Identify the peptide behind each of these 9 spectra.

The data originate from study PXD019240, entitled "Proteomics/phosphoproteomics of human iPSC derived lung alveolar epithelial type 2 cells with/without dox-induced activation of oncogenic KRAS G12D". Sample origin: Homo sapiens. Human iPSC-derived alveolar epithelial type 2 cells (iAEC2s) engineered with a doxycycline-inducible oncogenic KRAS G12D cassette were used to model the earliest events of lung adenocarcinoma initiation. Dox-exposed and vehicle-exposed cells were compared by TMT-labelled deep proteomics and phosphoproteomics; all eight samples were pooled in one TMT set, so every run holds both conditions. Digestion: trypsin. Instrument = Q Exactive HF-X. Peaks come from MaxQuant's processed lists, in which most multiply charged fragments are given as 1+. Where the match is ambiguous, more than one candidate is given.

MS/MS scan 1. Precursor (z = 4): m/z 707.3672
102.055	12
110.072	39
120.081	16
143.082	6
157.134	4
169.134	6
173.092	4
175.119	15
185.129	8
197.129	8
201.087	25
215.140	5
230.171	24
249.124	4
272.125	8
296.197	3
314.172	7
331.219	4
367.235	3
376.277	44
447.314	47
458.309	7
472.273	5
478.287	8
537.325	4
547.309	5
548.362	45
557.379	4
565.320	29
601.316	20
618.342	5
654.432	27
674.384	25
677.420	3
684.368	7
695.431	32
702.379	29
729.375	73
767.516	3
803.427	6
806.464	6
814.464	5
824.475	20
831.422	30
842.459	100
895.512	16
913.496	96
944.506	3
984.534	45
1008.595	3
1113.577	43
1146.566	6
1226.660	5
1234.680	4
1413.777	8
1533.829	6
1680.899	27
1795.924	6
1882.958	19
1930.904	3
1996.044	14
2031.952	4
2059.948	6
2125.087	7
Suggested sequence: (+229.16)-TFSHELSDFGLESTAGEIPVVAIR + a sodium ion in place of a proton (+21.982 Da) (site open) (90%)
Peak assignments:
102.055: immonium E
110.072: immonium H
120.081: immonium F
175.119: y1
230.171: tag ion
296.197: internal-PVV
331.219: b1
367.235: internal-PVVA
458.309: y4
478.287: b2
537.325: a3
547.309: b3-H2O
557.379: y5
565.320: b3
654.432: y6
674.384: a4
684.368: b4-H2O
702.379: b4
767.516: y7
803.427: a5
831.422: b5
944.506: b6
1146.566: b8
1533.829: y15
1680.899: y16
1795.924: y17
1882.958: y18
1930.904: b16
1996.044: y19
2031.952: a17
2059.948: b17
2125.087: y20

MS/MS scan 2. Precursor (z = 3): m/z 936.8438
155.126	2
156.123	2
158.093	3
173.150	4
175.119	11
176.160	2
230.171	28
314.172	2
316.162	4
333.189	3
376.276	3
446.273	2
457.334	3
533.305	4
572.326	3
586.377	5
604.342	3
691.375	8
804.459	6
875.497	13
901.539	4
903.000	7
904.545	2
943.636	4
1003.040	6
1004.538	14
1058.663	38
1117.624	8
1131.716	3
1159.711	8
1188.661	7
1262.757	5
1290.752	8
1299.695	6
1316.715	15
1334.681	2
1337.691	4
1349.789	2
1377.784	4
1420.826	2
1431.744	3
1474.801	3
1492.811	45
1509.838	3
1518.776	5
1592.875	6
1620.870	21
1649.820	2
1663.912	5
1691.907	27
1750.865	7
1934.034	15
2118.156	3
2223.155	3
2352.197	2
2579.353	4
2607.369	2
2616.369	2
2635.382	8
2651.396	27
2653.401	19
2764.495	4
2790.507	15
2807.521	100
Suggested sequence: K(+229.16)VEK(+229.16)DTMSDQALEALSASLGTR (99%)
Peak assignments:
158.093: y1-NH3
175.119: y1
230.171: tag ion
314.172: internal-ALE
316.162: y3-NH3
333.189: y3
446.273: y4
457.334: b2
533.305: y5
586.377: b3
604.342: y6
691.375: y7
804.459: y8
875.497: y9
903.000: b12++
943.636: b4
1003.040: b14++
1004.538: y10
1058.663: b5
1117.624: y11
1131.716: a6
1159.711: b6
1188.661: y12
1262.757: a7
1290.752: b7
1299.695: y13-NH3
1316.715: y13
1349.789: a8
1377.784: b8
1431.744: y14
1474.801: b9-H2O
1492.811: b9
1518.776: y15
1592.875: a10
1620.870: b10
1649.820: y16
1663.912: a11
1691.907: b11
1750.865: y17
1934.034: b13
2118.156: b15
2223.155: y19
2352.197: y20

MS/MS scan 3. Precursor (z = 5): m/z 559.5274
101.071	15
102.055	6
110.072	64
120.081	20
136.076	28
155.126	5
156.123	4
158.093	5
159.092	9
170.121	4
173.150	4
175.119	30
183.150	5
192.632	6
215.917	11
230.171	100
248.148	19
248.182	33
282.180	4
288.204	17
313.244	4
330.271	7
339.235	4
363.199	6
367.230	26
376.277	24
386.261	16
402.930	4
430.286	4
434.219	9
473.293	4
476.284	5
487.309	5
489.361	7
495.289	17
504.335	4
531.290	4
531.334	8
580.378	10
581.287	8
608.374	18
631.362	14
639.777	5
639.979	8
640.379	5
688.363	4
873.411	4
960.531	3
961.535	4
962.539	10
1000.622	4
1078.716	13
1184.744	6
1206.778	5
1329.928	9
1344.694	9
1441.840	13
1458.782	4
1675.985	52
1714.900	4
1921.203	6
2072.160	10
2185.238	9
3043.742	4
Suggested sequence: (+229.16)-HQLLK(+229.16)QQLK(+229.16)DQYFMQR selected as M+2 (99%)
Peak assignments:
101.071: immonium Q
110.072: immonium H
120.081: immonium F
136.076: immonium Y
158.093: y1-NH3
175.119: y1
230.171: tag ion
248.148: b2++
339.235: a1
367.230: b1
402.930: b6+++
434.219: y3
495.289: b2
580.378: a3
581.287: y4
608.374: b3
1078.716: b5
1206.778: b6
1344.694: y8

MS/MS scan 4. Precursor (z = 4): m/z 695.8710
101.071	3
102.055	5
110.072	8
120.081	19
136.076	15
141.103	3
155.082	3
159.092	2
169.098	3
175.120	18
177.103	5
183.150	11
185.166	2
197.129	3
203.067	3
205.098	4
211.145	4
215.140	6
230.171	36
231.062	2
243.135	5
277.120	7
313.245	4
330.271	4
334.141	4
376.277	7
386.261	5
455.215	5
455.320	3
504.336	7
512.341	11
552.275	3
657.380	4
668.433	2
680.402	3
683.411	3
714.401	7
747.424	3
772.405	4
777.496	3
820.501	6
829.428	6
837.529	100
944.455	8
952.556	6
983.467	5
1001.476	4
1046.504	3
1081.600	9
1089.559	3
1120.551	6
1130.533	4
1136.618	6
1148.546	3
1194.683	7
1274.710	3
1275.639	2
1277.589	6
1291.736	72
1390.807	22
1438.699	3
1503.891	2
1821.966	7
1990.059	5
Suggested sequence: GPK(+229.16)SDDDGFEIVPIEDPAK(+229.16)HR (99%)
Peak assignments:
102.055: immonium E
110.072: immonium H
120.081: immonium F
141.103: internal-PA-CO
155.082: b2
169.098: internal-PA
175.120: y1
177.103: internal-GF-CO
183.150: internal-PI-CO
197.129: internal-VP
203.067: internal-SD
205.098: internal-GF
211.145: internal-PI
215.140: internal-EI-CO
230.171: tag ion
231.062: internal-DD
243.135: internal-EI
277.120: internal-FE
334.141: internal-GFE
455.215: internal-PIED
455.320: internal-PK(+229.16)
512.341: b3
657.380: internal-PK(+229.16)SD
714.401: b5
772.405: internal-PK(+229.16)SDD
820.501: y5-NH3
829.428: b6
837.529: y5
944.455: b7
952.556: y6
983.467: b8-H2O
1001.476: b8
1081.600: y7
1120.551: a9
1130.533: b9-H2O
1148.546: b9
1194.683: y8
1274.710: y9-NH3
1277.589: b10
1291.736: y9
1390.807: y10
1503.891: y11

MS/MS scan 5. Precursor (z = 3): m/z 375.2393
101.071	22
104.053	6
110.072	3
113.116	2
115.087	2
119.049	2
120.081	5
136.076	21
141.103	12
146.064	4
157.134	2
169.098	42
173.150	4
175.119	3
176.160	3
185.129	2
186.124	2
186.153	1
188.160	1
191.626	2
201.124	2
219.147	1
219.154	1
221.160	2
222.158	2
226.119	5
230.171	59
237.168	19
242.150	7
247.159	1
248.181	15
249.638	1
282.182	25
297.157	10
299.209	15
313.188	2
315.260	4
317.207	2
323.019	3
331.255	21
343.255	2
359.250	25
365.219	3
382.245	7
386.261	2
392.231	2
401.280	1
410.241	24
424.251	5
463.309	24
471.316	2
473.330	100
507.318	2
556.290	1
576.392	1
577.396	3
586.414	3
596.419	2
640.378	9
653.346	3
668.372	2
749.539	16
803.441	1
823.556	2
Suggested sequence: GAPALQLPK(+229.16) (95%)
Peak assignments:
101.071: a2
226.119: b3
230.171: tag ion
237.168: y2++
282.182: internal-PAL
297.157: b4
313.188: internal-ALQ
359.250: y1-NH3
382.245: a5
392.231: b5-H2O
410.241: b5
473.330: y2
586.414: y3

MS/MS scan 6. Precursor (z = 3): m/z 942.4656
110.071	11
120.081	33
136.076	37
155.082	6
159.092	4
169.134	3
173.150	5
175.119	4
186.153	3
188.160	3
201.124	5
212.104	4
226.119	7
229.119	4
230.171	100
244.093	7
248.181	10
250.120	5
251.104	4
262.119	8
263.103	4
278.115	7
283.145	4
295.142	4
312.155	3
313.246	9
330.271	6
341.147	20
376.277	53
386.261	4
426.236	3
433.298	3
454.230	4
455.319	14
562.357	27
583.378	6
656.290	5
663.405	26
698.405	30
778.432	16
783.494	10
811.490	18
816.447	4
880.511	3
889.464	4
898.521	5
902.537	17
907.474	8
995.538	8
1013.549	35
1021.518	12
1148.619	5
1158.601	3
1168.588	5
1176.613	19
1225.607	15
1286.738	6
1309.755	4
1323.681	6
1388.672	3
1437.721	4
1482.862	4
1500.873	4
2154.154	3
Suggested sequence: K(+229.16)PGADLSDYFNYGFNEDTWK(+229.16) (99%)
Peak assignments:
120.081: immonium F
136.076: immonium Y
155.082: internal-PG
159.092: immonium W
201.124: internal-LS
226.119: internal-PGA
229.119: internal-DL
230.171: tag ion
244.093: internal-NE
250.120: internal-NY-CO
262.119: internal-FN
278.115: internal-NY
330.271: a1
341.147: internal-PGAD
376.277: y1
454.230: internal-PGADL
455.319: b2
562.357: y2
583.378: b4
663.405: y3
698.405: b5
778.432: y4
783.494: a6
811.490: b6
880.511: b7-H2O
889.464: y5-H2O
898.521: b7
907.474: y5
995.538: b8-H2O
1013.549: b8
1021.518: y6
1148.619: a9
1158.601: b9-H2O
1168.588: y7
1176.613: b9
1225.607: y8
1323.681: b10
1388.672: y9
1437.721: b11

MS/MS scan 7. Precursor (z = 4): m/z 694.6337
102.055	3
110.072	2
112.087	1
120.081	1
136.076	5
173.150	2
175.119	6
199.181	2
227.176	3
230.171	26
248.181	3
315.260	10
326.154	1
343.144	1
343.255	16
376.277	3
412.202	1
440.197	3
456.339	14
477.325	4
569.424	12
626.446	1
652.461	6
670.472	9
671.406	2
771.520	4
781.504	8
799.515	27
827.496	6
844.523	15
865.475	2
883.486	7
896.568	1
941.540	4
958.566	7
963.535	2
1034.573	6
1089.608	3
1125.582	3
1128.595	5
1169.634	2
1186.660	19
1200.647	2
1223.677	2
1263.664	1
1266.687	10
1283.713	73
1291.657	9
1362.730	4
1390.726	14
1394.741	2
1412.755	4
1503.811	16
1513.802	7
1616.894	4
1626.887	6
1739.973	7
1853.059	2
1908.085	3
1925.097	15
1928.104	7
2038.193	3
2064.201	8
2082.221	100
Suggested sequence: (+229.16)-SC(+57.02)K(+229.16)EAPC(+57.02)VLIYIPDGHTK(+229.16) (90%)
Peak assignments:
102.055: immonium E
110.072: immonium H
136.076: immonium Y
230.171: tag ion
376.277: y1
477.325: y2
671.406: y4
865.475: y6-H2O
883.486: y6
963.535: b4
1034.573: b5
1263.664: a7
1291.657: b7
1362.730: a8
1390.726: b8
1503.811: b9
1616.894: b10
1626.887: y12-H2O

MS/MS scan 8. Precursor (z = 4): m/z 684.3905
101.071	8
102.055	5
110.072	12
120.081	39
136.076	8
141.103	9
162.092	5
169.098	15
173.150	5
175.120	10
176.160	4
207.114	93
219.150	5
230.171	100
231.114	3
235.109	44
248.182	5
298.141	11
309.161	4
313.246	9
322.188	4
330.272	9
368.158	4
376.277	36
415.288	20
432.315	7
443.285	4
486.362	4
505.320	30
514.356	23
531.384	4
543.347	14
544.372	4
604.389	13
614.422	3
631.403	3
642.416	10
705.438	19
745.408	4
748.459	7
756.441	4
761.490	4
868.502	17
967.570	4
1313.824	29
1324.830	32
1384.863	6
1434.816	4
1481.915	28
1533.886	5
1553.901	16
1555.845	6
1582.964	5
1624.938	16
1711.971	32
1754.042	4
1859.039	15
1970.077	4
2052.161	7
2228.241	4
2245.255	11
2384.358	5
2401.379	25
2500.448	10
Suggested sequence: SFVGK(+229.16)QFSANDK(+229.16)VYTVEK(+229.16) (99%)
Peak assignments:
101.071: immonium Q
102.055: immonium E
120.081: immonium F
136.076: immonium Y
207.114: a2
230.171: tag ion
235.109: b2
376.277: y1
415.288: internal-GK(+229.16)
505.320: y2
514.356: internal-VGK(+229.16)
543.347: internal-GK(+229.16)Q
604.389: y3
642.416: internal-VGK(+229.16)Q
705.438: y4
748.459: b5
868.502: y5
967.570: y6
1324.830: y7
1553.901: y9
1624.938: y10
1711.971: y11
1859.039: y12
1970.077: y13-NH3
2384.358: y15-NH3
2401.379: y15
2500.448: y16

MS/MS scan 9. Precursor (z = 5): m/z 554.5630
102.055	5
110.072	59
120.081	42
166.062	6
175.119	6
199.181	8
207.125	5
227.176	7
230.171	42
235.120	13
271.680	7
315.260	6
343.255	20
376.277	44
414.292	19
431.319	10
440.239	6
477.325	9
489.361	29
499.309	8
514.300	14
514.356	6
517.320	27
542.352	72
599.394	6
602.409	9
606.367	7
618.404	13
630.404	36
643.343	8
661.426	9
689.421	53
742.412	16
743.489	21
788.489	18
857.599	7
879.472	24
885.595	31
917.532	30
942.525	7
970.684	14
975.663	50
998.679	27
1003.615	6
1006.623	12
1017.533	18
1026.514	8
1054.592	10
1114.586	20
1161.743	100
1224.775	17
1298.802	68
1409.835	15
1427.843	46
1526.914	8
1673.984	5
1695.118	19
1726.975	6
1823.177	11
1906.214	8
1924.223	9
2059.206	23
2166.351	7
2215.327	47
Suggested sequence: (+229.16)-LK(+229.16)GQIPEIK(+229.16)QTLEILK(+229.16) selected as M+1 (99%)
Peak assignments:
102.055: immonium E
230.171: tag ion
315.260: a1
343.255: b1
376.277: y1
489.361: y2
857.599: a4
885.595: b4
970.684: a5
998.679: b5
1224.775: b7
1695.118: b9
1823.177: b10
1906.214: b11-H2O
1924.223: b11
2166.351: b13